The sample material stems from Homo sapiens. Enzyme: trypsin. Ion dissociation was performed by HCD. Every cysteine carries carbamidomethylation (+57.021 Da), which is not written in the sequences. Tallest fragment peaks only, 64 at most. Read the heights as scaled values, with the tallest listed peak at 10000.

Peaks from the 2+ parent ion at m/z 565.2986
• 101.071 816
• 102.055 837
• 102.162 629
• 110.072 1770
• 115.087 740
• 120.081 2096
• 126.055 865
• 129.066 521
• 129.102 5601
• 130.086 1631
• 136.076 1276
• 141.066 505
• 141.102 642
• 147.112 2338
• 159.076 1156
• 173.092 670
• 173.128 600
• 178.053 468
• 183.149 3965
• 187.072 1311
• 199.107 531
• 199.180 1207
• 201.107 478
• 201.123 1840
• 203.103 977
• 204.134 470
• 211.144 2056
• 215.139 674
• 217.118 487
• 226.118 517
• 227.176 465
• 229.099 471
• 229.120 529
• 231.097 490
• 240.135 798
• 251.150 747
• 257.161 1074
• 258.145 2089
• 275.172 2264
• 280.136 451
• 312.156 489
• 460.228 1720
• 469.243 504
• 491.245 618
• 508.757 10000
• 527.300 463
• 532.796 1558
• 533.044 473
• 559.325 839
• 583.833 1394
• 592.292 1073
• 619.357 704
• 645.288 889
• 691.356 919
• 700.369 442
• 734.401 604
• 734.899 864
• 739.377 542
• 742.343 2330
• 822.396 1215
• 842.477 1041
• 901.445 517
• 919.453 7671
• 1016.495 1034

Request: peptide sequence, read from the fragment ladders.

In neutral form, the 2+ precursor at m/z 565.2986 has a mass of 1128.583 Da.

From a start of water plus a proton (19.018), the y ions read from the C-terminal end:
y1 147.112: +128.094 = K
y2 275.172: +128.060 = Q
y4 491.245: +216.073 = a gap that fits D + T, or E + S (order open)
y5 592.292: +101.047 = T
y6 691.356: +99.064 = V
y7 822.396: +131.040 = M
y8 919.453: +97.057 = P
y9 1016.495: +97.042 = P
Step from the final y ion to the whole peptide (MH+): 113.09 = L/I

Sequence with mass gaps: LPPMVT<gap 216.073>QK. L is written for L/I.

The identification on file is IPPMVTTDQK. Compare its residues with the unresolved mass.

TD accounts for the 216.073 gap (calc. 216.075).
Calculated mass 1128.585 Da; observed 1128.583 Da.

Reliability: confident
Fragment matches: 101.07 (imm Q), 129.10 (y1-H2O), 130.09 (y1-NH3), 147.11 (y1), 173.13 (int. VT-CO), 183.15 (a2), 201.11 (int. PM-CO), 201.12 (int. VT), 203.10 (int. TT), 211.14 (b2), 229.10 (int. PM), 257.16 (y2-H2O), 258.15 (y2-NH3), 275.17 (y2), 460.23 (y8++), 491.25 (y4), 508.76 (y9++), 592.29 (y5), 645.29 (int. PMVTTD), 691.36 (y6), 822.40 (y7), 901.45 (y8-H2O), 919.45 (y8), 1016.50 (y9)